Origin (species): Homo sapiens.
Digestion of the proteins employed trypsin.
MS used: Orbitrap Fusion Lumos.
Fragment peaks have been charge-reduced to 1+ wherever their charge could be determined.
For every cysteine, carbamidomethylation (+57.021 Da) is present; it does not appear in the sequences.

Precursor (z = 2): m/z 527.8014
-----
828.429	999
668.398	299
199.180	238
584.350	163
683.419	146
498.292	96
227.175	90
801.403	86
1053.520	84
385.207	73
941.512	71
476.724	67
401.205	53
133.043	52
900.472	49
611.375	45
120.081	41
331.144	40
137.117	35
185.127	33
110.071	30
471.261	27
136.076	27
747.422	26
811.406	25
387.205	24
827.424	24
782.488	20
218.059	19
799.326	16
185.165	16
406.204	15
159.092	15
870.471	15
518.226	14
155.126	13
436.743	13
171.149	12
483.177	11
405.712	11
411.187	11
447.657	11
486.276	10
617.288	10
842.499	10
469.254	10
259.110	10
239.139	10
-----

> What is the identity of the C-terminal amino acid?
R (arginine).

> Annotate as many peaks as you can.
185.127,y1 +R[+10.0083]
385.207,y3 +AE
498.292,y4 +L
611.375,y5 +L
668.398,y6 +G
828.429,y7 +C
941.512,y8 +L
471.261,y8(2+)
227.175,b2 +LL
387.205,b3 +C
870.471,b8
811.406,y7-NH3
405.712,y7-H2O(2+)
406.204,y7-NH3(2+)
199.180,a2
218.059,CG internal
331.144,LCG internal
133.043,imm C(cam)

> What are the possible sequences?
- LLCGLLAER[+10.0083] (99%)

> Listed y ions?
y1, y3, y4, y5, y6, y7 and y8.

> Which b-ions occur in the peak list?
b2, b3 and b8.